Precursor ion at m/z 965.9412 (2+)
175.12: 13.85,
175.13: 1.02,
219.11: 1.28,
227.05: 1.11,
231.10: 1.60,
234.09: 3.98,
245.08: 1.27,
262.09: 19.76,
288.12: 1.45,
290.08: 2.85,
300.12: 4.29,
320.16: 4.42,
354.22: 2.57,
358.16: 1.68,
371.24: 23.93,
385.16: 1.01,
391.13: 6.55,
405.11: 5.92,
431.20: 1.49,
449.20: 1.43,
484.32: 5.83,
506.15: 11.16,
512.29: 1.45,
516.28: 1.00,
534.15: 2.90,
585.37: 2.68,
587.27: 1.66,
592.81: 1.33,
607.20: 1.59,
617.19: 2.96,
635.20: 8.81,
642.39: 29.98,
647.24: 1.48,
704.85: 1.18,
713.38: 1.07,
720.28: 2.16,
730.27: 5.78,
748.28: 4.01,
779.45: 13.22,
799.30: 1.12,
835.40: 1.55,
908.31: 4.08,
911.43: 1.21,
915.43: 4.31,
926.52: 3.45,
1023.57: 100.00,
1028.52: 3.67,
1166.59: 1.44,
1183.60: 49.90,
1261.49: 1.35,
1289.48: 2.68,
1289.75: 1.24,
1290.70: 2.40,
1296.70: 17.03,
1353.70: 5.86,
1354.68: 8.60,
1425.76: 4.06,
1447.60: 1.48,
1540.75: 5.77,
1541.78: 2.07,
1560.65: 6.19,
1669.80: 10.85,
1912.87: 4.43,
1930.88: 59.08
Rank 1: TC[+57.0215]EDELC[+57.0215]PFHGTLPVR 99%
Formula: C82H127N23O27S2
Calculated monoisotopic mass: 1929.8713 Da
Mass error: -1.8 ppm
Intensity explained: 86%
From protein: Small ribosomal subunit protein uS17 (rps17p, A0A060HH64)
Position in protein: 15-30
Organism: Nitrososphaera viennensis
Observed mass: 1929.868 Da
Stretches of unproven order: T1-C2, P14-V15
Fragment matches:
mz,ion
1023.57,y9
1930.88,parent
1183.60,y10
642.39,y6
371.24,y3
262.09,b2
1296.70,y11
175.12,y1
779.45,y7
506.15,b4
1669.80,y14
635.20,b5
391.13,b3
1560.65,b13
405.11,int. C[+57.0215]ED
484.32,y4
730.27,b6-18
1540.75,y13
908.31,b7
748.28,b6
234.09,a2
926.52,y8
617.19,b5-18
534.15,int. C[+57.0215]EDE
290.08,int. C[+57.0215]E
585.37,y5
354.22,y3-17
720.28,a6
358.16,int. DEL
607.20,a5
835.40,y14^2+
512.29,y9^2+
245.08,int. ED
704.85,y12-17^2+
713.38,y12^2+

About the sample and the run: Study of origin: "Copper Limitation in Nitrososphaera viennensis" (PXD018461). Source species: Nitrososphaera viennensis EN76. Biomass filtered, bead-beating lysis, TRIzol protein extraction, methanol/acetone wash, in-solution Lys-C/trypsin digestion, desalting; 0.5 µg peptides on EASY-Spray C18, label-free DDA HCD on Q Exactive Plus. Cleaved with trypsin. Instrument: Q Exactive Plus. The peak lists were processed by MaxQuant, which moves fragments of known charge to their 1+ m/z.